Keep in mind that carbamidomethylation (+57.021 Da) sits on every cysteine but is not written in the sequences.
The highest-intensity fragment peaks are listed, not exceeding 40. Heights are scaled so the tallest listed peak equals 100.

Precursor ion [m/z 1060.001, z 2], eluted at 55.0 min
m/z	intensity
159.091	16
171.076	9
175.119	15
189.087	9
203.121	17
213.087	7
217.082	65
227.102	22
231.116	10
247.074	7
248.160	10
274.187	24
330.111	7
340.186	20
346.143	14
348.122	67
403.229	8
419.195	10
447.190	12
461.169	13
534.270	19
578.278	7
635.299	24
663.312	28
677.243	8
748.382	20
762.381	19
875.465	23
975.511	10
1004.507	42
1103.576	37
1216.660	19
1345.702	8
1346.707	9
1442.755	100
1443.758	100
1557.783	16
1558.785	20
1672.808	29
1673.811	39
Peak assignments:
175.119,y1 +R
274.187,y2 +V
403.229,y3 +E
534.270,y4 +M
663.312,y5 +E
762.381,y6 +V
875.465,y7 +L
1004.507,y8 +E
1103.576,y9 +V
1216.660,y10 +L
1345.702,y11 +E
1442.755,y12 +P
1557.783,y13 +D
1672.808,y14 +D
217.082,b2 +TD
348.122,b3 +M
447.190,b4 +V
677.243,b6 +DD
330.111,b3-H2O
189.087,a2
419.195,a4
203.121,int(MV-CO)
213.087,int(DP)
227.102,int(PE)
231.116,int(MV)
247.074,int(DM)
340.186,int(PEL)
346.143,int(DMV)
461.169,int(DMVD)
1346.707,y11 iso1
1443.758,y12 iso1
1558.785,y13 iso1
1673.811,y14 iso1
Suggested sequence: TDMVDDPELVELVEMEVR
Conf.: 99%
Modifications: none; Monoisotopic mass: 2117.9861 Da; Intensity explained: 90%; Backbone bonds with an ion: 16 of 17; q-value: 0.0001; Taxon: Coprothermobacter proteolyticus; Order not shown by the fragments: T1-D2

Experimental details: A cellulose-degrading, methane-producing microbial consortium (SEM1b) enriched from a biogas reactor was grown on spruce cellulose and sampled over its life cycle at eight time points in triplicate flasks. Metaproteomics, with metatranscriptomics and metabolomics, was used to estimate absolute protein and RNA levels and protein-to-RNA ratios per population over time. Recorded for this sample: organism: SEM1b microbial consortium (Ruminiclostridium thermocellum, Coprothermobacter proteolyticus, Methanothermobacter thermautotrophicus and others); material: cells from culture; medium: spruce cellulose medium; time: 18 h. Digestion: trypsin. Note that the data were acquired on Q Exactive with HCD fragmentation.